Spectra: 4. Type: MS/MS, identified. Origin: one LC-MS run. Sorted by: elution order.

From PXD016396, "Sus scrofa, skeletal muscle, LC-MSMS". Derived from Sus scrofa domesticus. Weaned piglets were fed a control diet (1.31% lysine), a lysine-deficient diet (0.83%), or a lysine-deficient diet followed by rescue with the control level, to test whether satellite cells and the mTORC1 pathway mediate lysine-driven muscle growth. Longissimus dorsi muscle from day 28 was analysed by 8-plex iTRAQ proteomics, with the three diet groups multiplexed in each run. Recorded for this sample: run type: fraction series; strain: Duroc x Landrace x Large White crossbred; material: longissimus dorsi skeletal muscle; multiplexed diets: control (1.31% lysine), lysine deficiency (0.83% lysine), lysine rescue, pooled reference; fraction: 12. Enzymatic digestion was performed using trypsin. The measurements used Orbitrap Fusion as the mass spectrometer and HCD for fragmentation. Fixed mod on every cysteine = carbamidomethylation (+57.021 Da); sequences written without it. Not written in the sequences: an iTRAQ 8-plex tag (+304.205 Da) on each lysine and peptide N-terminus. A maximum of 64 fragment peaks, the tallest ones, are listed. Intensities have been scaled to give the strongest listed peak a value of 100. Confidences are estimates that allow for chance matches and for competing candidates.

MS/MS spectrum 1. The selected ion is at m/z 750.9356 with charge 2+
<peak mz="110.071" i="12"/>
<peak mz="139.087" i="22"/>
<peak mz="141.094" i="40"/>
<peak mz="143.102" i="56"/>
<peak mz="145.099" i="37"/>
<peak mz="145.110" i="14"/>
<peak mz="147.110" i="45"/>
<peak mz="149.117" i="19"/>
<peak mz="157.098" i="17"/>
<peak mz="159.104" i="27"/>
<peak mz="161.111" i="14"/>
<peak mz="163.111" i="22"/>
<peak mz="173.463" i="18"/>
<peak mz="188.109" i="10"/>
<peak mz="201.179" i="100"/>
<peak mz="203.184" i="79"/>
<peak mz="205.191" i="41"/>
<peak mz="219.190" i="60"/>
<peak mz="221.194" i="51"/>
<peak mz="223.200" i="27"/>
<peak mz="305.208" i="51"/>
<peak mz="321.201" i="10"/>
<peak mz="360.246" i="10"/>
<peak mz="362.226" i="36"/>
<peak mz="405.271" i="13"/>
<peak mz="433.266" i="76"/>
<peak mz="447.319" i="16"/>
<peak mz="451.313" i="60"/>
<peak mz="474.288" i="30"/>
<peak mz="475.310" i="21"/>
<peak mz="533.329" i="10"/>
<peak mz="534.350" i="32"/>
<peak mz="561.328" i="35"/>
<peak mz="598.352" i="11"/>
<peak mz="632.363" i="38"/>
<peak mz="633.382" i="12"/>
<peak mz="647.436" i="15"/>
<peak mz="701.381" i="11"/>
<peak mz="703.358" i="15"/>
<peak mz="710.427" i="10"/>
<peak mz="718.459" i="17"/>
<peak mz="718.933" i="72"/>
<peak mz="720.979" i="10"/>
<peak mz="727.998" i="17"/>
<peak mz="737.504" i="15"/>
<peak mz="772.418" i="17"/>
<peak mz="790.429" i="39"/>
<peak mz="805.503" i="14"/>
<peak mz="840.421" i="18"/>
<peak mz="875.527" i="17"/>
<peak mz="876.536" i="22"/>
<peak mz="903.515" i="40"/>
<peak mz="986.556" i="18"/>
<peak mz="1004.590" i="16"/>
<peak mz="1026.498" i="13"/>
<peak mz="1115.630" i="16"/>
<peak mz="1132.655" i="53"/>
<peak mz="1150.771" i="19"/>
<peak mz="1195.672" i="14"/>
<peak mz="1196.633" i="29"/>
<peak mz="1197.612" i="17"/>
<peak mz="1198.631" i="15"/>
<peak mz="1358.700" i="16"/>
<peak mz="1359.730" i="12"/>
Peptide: QQASAIM[+15.9949]K
Conf.: secure
Could also be: none
Theoretical neutral mass: 1499.8591 Da; Precursor error: -1.6 ppm; Observed mass: 1499.857 Da
Peaks accounted for:
<peak mz="110.071" i="12"/> <?>
<peak mz="139.087" i="22"/> <?>
<peak mz="141.094" i="40"/> <?>
<peak mz="143.102" i="56"/> <?>
<peak mz="145.099" i="37"/> <?>
<peak mz="145.110" i="14"/> <?>
<peak mz="147.110" i="45"/> <?>
<peak mz="149.117" i="19"/> <?>
<peak mz="157.098" i="17"/> <?>
<peak mz="159.104" i="27"/> <?>
<peak mz="161.111" i="14"/> <?>
<peak mz="163.111" i="22"/> <?>
<peak mz="173.463" i="18"/> <?>
<peak mz="188.109" i="10"/> <?>
<peak mz="201.179" i="100"/> <?>
<peak mz="203.184" i="79"/> <?>
<peak mz="205.191" i="41"/> <?>
<peak mz="219.190" i="60"/> <?>
<peak mz="221.194" i="51"/> <?>
<peak mz="223.200" i="27"/> <?>
<peak mz="305.208" i="51"/> <?>
<peak mz="321.201" i="10"/> <?>
<peak mz="360.246" i="10"/> <?>
<peak mz="362.226" i="36"/> <?>
<peak mz="405.271" i="13"/> <a1>
<peak mz="433.266" i="76"/> <b1>
<peak mz="447.319" i="16"/> <?>
<peak mz="451.313" i="60"/> <y1>
<peak mz="474.288" i="30"/> <?>
<peak mz="475.310" i="21"/> <?>
<peak mz="533.329" i="10"/> <a2>
<peak mz="534.350" i="32"/> <y2-CH4SO>
<peak mz="561.328" i="35"/> <b2>
<peak mz="598.352" i="11"/> <y2>
<peak mz="632.363" i="38"/> <b3>
<peak mz="633.382" i="12"/> <?>
<peak mz="647.436" i="15"/> <y3-CH4SO>
<peak mz="701.381" i="11"/> <b4-H2O>
<peak mz="703.358" i="15"/> <?>
<peak mz="710.427" i="10"/> <?>
<peak mz="718.459" i="17"/> <?>
<peak mz="718.933" i="72"/> <precursor-CH4SO++>
<peak mz="720.979" i="10"/> <?>
<peak mz="727.998" i="17"/> <?>
<peak mz="737.504" i="15"/> <?>
<peak mz="772.418" i="17"/> <b5-H2O>
<peak mz="790.429" i="39"/> <b5>
<peak mz="805.503" i="14"/> <y5-CH4SO>
<peak mz="840.421" i="18"/> <?>
<peak mz="875.527" i="17"/> <?>
<peak mz="876.536" i="22"/> <y6-CH4SO>
<peak mz="903.515" i="40"/> <b6>
<peak mz="986.556" i="18"/> <b7-CH4SO>
<peak mz="1004.590" i="16"/> <?>
<peak mz="1026.498" i="13"/> <?>
<peak mz="1115.630" i="16"/> <?>
<peak mz="1132.655" i="53"/> <?>
<peak mz="1150.771" i="19"/> <?>
<peak mz="1195.672" i="14"/> <?>
<peak mz="1196.633" i="29"/> <?>
<peak mz="1197.612" i="17"/> <?>
<peak mz="1198.631" i="15"/> <?>
<peak mz="1358.700" i="16"/> <?>
<peak mz="1359.730" i="12"/> <?>

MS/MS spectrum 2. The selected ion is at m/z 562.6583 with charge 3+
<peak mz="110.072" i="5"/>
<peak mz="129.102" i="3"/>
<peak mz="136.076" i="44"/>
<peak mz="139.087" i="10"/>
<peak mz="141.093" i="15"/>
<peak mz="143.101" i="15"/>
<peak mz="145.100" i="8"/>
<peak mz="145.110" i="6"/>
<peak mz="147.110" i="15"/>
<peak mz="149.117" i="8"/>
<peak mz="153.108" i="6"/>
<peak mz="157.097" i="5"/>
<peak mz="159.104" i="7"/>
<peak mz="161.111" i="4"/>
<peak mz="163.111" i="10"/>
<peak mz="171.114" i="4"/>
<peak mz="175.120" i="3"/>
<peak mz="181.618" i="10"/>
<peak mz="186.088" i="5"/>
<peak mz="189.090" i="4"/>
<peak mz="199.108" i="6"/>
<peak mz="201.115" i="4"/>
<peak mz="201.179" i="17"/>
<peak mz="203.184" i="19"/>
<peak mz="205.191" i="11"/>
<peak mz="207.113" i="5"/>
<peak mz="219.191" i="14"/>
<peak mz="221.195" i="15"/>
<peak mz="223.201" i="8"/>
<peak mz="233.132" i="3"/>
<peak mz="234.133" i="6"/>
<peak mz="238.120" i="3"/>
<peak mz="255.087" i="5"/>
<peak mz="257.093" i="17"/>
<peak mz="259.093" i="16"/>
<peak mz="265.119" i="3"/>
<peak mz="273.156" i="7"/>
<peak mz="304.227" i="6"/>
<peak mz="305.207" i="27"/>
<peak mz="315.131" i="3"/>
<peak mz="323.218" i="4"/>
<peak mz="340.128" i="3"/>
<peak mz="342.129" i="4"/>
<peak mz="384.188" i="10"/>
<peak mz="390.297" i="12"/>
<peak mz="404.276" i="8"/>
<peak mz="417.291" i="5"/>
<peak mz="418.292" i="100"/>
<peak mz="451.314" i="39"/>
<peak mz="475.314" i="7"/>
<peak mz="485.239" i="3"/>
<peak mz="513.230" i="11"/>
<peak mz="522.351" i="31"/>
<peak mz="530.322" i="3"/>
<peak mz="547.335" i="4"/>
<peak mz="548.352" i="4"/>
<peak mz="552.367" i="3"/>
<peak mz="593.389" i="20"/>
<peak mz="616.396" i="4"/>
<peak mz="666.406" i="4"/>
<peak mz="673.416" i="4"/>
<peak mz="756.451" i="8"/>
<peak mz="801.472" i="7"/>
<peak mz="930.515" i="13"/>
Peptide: IPTGQEYAAK
Conf.: secure
Could also be: none
Theoretical neutral mass: 1684.9609 Da; Precursor error: -4.7 ppm; Observed mass: 1684.953 Da
Peaks accounted for:
<peak mz="110.072" i="5"/> <?>
<peak mz="129.102" i="3"/> <?>
<peak mz="136.076" i="44"/> <imm. Y>
<peak mz="139.087" i="10"/> <?>
<peak mz="141.093" i="15"/> <?>
<peak mz="143.101" i="15"/> <?>
<peak mz="145.100" i="8"/> <?>
<peak mz="145.110" i="6"/> <?>
<peak mz="147.110" i="15"/> <?>
<peak mz="149.117" i="8"/> <?>
<peak mz="153.108" i="6"/> <?>
<peak mz="157.097" i="5"/> <?>
<peak mz="159.104" i="7"/> <?>
<peak mz="161.111" i="4"/> <?>
<peak mz="163.111" i="10"/> <?>
<peak mz="171.114" i="4"/> <internal-PT-CO>
<peak mz="175.120" i="3"/> <?>
<peak mz="181.618" i="10"/> <?>
<peak mz="186.088" i="5"/> <internal-GQ>
<peak mz="189.090" i="4"/> <?>
<peak mz="199.108" i="6"/> <internal-PT>
<peak mz="201.115" i="4"/> <?>
<peak mz="201.179" i="17"/> <?>
<peak mz="203.184" i="19"/> <?>
<peak mz="205.191" i="11"/> <?>
<peak mz="207.113" i="5"/> <?>
<peak mz="219.191" i="14"/> <?>
<peak mz="221.195" i="15"/> <?>
<peak mz="223.201" i="8"/> <?>
<peak mz="233.132" i="3"/> <?>
<peak mz="234.133" i="6"/> <?>
<peak mz="238.120" i="3"/> <?>
<peak mz="255.087" i="5"/> <?>
<peak mz="257.093" i="17"/> <?>
<peak mz="259.093" i="16"/> <?>
<peak mz="265.119" i="3"/> <?>
<peak mz="273.156" i="7"/> <?>
<peak mz="304.227" i="6"/> <?>
<peak mz="305.207" i="27"/> <?>
<peak mz="315.131" i="3"/> <?>
<peak mz="323.218" i="4"/> <?>
<peak mz="340.128" i="3"/> <?>
<peak mz="342.129" i="4"/> <?>
<peak mz="384.188" i="10"/> <internal-PTGQ>
<peak mz="390.297" i="12"/> <a1>
<peak mz="404.276" i="8"/> <?>
<peak mz="417.291" i="5"/> <?>
<peak mz="418.292" i="100"/> <b1>
<peak mz="451.314" i="39"/> <y1>
<peak mz="475.314" i="7"/> <?>
<peak mz="485.239" i="3"/> <?>
<peak mz="513.230" i="11"/> <internal-PTGQE>
<peak mz="522.351" i="31"/> <y2>
<peak mz="530.322" i="3"/> <?>
<peak mz="547.335" i="4"/> <?>
<peak mz="548.352" i="4"/> <?>
<peak mz="552.367" i="3"/> <?>
<peak mz="593.389" i="20"/> <y3>
<peak mz="616.396" i="4"/> <b3>
<peak mz="666.406" i="4"/> <?>
<peak mz="673.416" i="4"/> <b4>
<peak mz="756.451" i="8"/> <y4>
<peak mz="801.472" i="7"/> <b5>
<peak mz="930.515" i="13"/> <b6>

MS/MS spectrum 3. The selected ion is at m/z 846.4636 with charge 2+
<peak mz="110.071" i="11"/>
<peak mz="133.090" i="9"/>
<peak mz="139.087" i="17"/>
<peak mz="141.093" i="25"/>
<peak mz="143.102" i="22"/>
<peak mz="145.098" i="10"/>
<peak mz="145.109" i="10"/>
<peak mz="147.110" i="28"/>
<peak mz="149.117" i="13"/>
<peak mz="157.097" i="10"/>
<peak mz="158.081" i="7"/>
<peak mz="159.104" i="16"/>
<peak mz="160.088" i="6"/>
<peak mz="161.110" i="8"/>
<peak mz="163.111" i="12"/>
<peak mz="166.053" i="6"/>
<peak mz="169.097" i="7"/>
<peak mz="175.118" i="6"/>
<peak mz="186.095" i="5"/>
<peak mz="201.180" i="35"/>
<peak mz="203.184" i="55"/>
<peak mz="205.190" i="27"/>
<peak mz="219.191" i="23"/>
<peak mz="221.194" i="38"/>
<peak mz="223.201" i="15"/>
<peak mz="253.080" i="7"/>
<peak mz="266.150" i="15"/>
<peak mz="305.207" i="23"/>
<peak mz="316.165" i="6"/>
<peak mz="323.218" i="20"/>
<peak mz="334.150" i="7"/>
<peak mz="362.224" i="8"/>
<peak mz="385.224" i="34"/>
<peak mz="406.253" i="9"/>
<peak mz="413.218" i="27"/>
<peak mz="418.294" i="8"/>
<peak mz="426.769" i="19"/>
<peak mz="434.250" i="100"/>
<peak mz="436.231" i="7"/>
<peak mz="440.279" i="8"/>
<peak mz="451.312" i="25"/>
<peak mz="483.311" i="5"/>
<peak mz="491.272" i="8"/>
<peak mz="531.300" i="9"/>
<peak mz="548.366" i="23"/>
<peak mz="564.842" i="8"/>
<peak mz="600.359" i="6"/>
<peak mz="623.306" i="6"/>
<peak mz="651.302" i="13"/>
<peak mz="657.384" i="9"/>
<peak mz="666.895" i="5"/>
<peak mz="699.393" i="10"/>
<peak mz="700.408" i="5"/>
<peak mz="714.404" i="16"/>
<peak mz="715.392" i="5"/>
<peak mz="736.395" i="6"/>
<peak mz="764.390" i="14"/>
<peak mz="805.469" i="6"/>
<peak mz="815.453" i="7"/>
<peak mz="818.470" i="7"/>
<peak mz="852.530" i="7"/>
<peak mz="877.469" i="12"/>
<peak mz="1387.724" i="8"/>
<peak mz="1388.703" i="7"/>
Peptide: GECIIYSNK
Conf.: probable
Could also be: none
Theoretical neutral mass: 1690.9174 Da; Precursor error: -2.8 ppm; Observed mass: 1690.913 Da
Peaks accounted for:
<peak mz="110.071" i="11"/> <?>
<peak mz="133.090" i="9"/> <?>
<peak mz="139.087" i="17"/> <?>
<peak mz="141.093" i="25"/> <?>
<peak mz="143.102" i="22"/> <?>
<peak mz="145.098" i="10"/> <?>
<peak mz="145.109" i="10"/> <?>
<peak mz="147.110" i="28"/> <?>
<peak mz="149.117" i="13"/> <?>
<peak mz="157.097" i="10"/> <?>
<peak mz="158.081" i="7"/> <?>
<peak mz="159.104" i="16"/> <?>
<peak mz="160.088" i="6"/> <?>
<peak mz="161.110" i="8"/> <?>
<peak mz="163.111" i="12"/> <?>
<peak mz="166.053" i="6"/> <?>
<peak mz="169.097" i="7"/> <?>
<peak mz="175.118" i="6"/> <?>
<peak mz="186.095" i="5"/> <?>
<peak mz="201.180" i="35"/> <?>
<peak mz="203.184" i="55"/> <?>
<peak mz="205.190" i="27"/> <?>
<peak mz="219.191" i="23"/> <?>
<peak mz="221.194" i="38"/> <?>
<peak mz="223.201" i="15"/> <?>
<peak mz="253.080" i="7"/> <?>
<peak mz="266.150" i="15"/> <?>
<peak mz="305.207" i="23"/> <?>
<peak mz="316.165" i="6"/> <?>
<peak mz="323.218" i="20"/> <?>
<peak mz="334.150" i="7"/> <?>
<peak mz="362.224" i="8"/> <?>
<peak mz="385.224" i="34"/> <?>
<peak mz="406.253" i="9"/> <?>
<peak mz="413.218" i="27"/> <?>
<peak mz="418.294" i="8"/> <?>
<peak mz="426.769" i="19"/> <?>
<peak mz="434.250" i="100"/> <?>
<peak mz="436.231" i="7"/> <?>
<peak mz="440.279" i="8"/> <?>
<peak mz="451.312" i="25"/> <y1>
<peak mz="483.311" i="5"/> <?>
<peak mz="491.272" i="8"/> <b2>
<peak mz="531.300" i="9"/> <?>
<peak mz="548.366" i="23"/> <?>
<peak mz="564.842" i="8"/> <?>
<peak mz="600.359" i="6"/> <?>
<peak mz="623.306" i="6"/> <a3>
<peak mz="651.302" i="13"/> <b3>
<peak mz="657.384" i="9"/> <?>
<peak mz="666.895" i="5"/> <?>
<peak mz="699.393" i="10"/> <?>
<peak mz="700.408" i="5"/> <?>
<peak mz="714.404" i="16"/> <?>
<peak mz="715.392" i="5"/> <?>
<peak mz="736.395" i="6"/> <a4>
<peak mz="764.390" i="14"/> <b4>
<peak mz="805.469" i="6"/> <?>
<peak mz="815.453" i="7"/> <y4>
<peak mz="818.470" i="7"/> <?>
<peak mz="852.530" i="7"/> <?>
<peak mz="877.469" i="12"/> <b5>
<peak mz="1387.724" i="8"/> <?>
<peak mz="1388.703" i="7"/> <?>

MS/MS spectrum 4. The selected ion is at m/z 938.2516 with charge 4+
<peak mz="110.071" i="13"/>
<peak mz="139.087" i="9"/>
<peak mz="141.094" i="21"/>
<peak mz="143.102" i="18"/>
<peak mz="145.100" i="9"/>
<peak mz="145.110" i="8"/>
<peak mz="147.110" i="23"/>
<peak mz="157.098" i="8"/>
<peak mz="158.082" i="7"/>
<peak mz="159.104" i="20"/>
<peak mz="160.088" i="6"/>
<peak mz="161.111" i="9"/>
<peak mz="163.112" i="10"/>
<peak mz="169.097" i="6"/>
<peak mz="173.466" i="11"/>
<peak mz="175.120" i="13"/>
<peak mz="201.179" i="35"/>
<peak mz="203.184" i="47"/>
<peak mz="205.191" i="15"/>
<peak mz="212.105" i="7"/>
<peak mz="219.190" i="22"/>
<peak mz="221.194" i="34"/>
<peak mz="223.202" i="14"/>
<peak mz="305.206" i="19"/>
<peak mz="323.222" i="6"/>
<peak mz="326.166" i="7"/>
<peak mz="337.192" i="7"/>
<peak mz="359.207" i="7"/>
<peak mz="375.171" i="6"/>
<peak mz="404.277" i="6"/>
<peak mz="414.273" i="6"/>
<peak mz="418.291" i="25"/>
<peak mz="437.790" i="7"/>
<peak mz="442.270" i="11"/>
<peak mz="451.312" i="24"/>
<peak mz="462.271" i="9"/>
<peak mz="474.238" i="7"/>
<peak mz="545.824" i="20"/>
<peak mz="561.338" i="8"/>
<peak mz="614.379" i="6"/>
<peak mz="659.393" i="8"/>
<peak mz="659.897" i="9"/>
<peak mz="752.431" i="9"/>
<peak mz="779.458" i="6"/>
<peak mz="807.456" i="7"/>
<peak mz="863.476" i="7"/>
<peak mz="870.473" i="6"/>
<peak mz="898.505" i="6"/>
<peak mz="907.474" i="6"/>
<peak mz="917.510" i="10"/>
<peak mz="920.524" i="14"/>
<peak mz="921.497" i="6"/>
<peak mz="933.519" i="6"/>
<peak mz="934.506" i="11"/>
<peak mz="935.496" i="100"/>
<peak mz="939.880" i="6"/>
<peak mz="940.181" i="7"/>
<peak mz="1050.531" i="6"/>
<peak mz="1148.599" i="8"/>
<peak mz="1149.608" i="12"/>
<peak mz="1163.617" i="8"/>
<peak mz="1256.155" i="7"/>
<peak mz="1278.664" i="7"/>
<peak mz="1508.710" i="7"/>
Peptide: HKTDLNHENLKGGDDLDPNYVLSSR
Conf.: probable
Could also be: none
Theoretical neutral mass: 3748.9901 Da; Precursor error: -3.4 ppm; Observed mass: 3748.977 Da
Peaks accounted for:
<peak mz="110.071" i="13"/> <imm. H>
<peak mz="139.087" i="9"/> <?>
<peak mz="141.094" i="21"/> <?>
<peak mz="143.102" i="18"/> <?>
<peak mz="145.100" i="9"/> <?>
<peak mz="145.110" i="8"/> <?>
<peak mz="147.110" i="23"/> <?>
<peak mz="157.098" i="8"/> <?>
<peak mz="158.082" i="7"/> <?>
<peak mz="159.104" i="20"/> <?>
<peak mz="160.088" i="6"/> <?>
<peak mz="161.111" i="9"/> <?>
<peak mz="163.112" i="10"/> <?>
<peak mz="169.097" i="6"/> <?>
<peak mz="173.466" i="11"/> <?>
<peak mz="175.120" i="13"/> <y1>
<peak mz="201.179" i="35"/> <?>
<peak mz="203.184" i="47"/> <?>
<peak mz="205.191" i="15"/> <?>
<peak mz="212.105" i="7"/> <?>
<peak mz="219.190" i="22"/> <?>
<peak mz="221.194" i="34"/> <?>
<peak mz="223.202" i="14"/> <?>
<peak mz="305.206" i="19"/> <?>
<peak mz="323.222" i="6"/> <?>
<peak mz="326.166" i="7"/> <?>
<peak mz="337.192" i="7"/> <?>
<peak mz="359.207" i="7"/> <?>
<peak mz="375.171" i="6"/> <internal-PNY>
<peak mz="404.277" i="6"/> <?>
<peak mz="414.273" i="6"/> <a1>
<peak mz="418.291" i="25"/> <?>
<peak mz="437.790" i="7"/> <b2++>
<peak mz="442.270" i="11"/> <b1>
<peak mz="451.312" i="24"/> <?>
<peak mz="462.271" i="9"/> <y4>
<peak mz="474.238" i="7"/> <internal-PNYV>
<peak mz="545.824" i="20"/> <b4++>
<peak mz="561.338" i="8"/> <y5>
<peak mz="614.379" i="6"/> <?>
<peak mz="659.393" i="8"/> <b6++>
<peak mz="659.897" i="9"/> <b6++ isotope>
<peak mz="752.431" i="9"/> <?>
<peak mz="779.458" i="6"/> <?>
<peak mz="807.456" i="7"/> <?>
<peak mz="863.476" i="7"/> <?>
<peak mz="870.473" i="6"/> <?>
<peak mz="898.505" i="6"/> <?>
<peak mz="907.474" i="6"/> <?>
<peak mz="917.510" i="10"/> <?>
<peak mz="920.524" i="14"/> <?>
<peak mz="921.497" i="6"/> <?>
<peak mz="933.519" i="6"/> <?>
<peak mz="934.506" i="11"/> <?>
<peak mz="935.496" i="100"/> <y8>
<peak mz="939.880" i="6"/> <?>
<peak mz="940.181" i="7"/> <?>
<peak mz="1050.531" i="6"/> <y9>
<peak mz="1148.599" i="8"/> <y18++>
<peak mz="1149.608" i="12"/> <?>
<peak mz="1163.617" i="8"/> <y10>
<peak mz="1256.155" i="7"/> <?>
<peak mz="1278.664" i="7"/> <?>
<peak mz="1508.710" i="7"/> <?>